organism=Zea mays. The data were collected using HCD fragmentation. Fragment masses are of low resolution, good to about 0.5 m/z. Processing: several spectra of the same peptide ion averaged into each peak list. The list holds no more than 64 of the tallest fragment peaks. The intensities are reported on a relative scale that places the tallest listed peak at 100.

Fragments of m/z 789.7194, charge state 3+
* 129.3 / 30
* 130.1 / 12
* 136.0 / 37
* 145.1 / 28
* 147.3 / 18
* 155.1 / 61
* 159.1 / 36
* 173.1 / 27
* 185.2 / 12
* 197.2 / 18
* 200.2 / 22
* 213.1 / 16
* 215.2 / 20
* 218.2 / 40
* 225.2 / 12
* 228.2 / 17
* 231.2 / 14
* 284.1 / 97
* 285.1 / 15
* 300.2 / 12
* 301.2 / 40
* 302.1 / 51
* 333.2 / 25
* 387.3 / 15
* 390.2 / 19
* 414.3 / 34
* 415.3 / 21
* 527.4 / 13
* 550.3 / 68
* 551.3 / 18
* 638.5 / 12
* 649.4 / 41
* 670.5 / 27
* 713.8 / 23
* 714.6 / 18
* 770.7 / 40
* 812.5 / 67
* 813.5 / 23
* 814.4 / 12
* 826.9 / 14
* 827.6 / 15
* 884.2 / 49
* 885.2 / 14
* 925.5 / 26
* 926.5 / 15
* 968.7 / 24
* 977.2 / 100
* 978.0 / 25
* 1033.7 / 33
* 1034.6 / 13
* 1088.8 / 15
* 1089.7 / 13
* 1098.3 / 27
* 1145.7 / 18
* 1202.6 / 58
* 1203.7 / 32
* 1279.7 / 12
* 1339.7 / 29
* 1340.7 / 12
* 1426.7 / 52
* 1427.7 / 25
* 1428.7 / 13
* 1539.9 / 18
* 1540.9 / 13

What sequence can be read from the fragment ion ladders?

Since the precursor at m/z 789.7194 has charge 3+, its neutral mass is 2366.136 Da.

Starting from water plus a proton (19.018), the y series reads from the C-terminus:
y1 147.3: +128.3 = K/Q
y2 218.2: +70.9 = A
y3 333.2: +115.0 = D
y4 390.2: +57.0 = G
y ion 550.3: +160.1 = possibly C + G (order not shown)
y ion 649.4: +99.1 = V
y ion 812.5: +163.1 = Y
y ion 925.5: +113.0 = L/I
y ion 1145.7: +220.2 = possibly G + Y (order not shown)
y ion 1202.6: +56.9 = G
y ion 1339.7: +137.1 = H
y ion 1426.7: +87.0 = S
y ion 1539.9: +113.2 = L/I
Step from the final y ion to the whole peptide (MH+): 827.2 = a gap, left open

The b-ion series, read from the N-terminus, with a start of 1.007 (one proton):
b2 173.1: +172.1 = possibly A + T, or D + G (order not shown)
b3 302.1: +129.0 = E
b ion 1279.7: +977.6 = a gap, left open

b 302.1 plus y 1539.9 differs from the neutral mass plus two protons by 526.2 = a gap, left open
b 1279.7 plus y 1145.7 differs from the neutral mass plus two protons by 57.2 = G
b 1279.7 plus y 925.5 differs from the neutral mass plus two protons by 163.0 = Y

Together the steps give (172.1 Da)E(526.2 Da)LSHGGYLYV(160.1 Da)GDA(K/Q), with each open stretch written as its mass. Leu and Ile weigh the same, so both are written L.

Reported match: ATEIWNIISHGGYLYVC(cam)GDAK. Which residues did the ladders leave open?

- AT: calculated 172.085, observed 172.1
- IWNI: calculated 526.290, observed 526.2
- C(cam): calculated 160.031, observed 160.1
Its calculated mass is 2366.137 Da, and the precursor gives 2366.136.

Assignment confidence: almost certain
What each peak is:
* 136.0 = imm(Y)
* 145.1 = a2
* 147.3 = y1
* 155.1 = b2-H2O
* 159.1 = imm(W)
* 173.1 = b2
* 200.2 = y2-H2O
* 218.2 = y2
* 284.1 = b3-H2O
* 301.2 = b5(2+)
* 302.1 = b3
* 333.2 = y3
* 387.3 = a4
* 390.2 = y4
* 550.3 = y5
* 551.3 = y5 iso1
* 649.4 = y6
* 670.5 = y12(2+)
* 770.7 = y14(2+)
* 812.5 = y7
* 813.5 = y7 iso1
* 826.9 = y15(2+)
* 884.2 = y16(2+)
* 925.5 = y8
* 926.5 = y8 iso1
* 977.2 = y17(2+)
* 1033.7 = y18(2+)
* 1098.3 = y19(2+)
* 1145.7 = y10
* 1202.6 = y11
* 1203.7 = y11 iso1
* 1279.7 = b12
* 1339.7 = y12
* 1340.7 = y12 iso1
* 1426.7 = y13
* 1427.7 = y13 iso1
* 1539.9 = y14
* 1540.9 = y14 iso1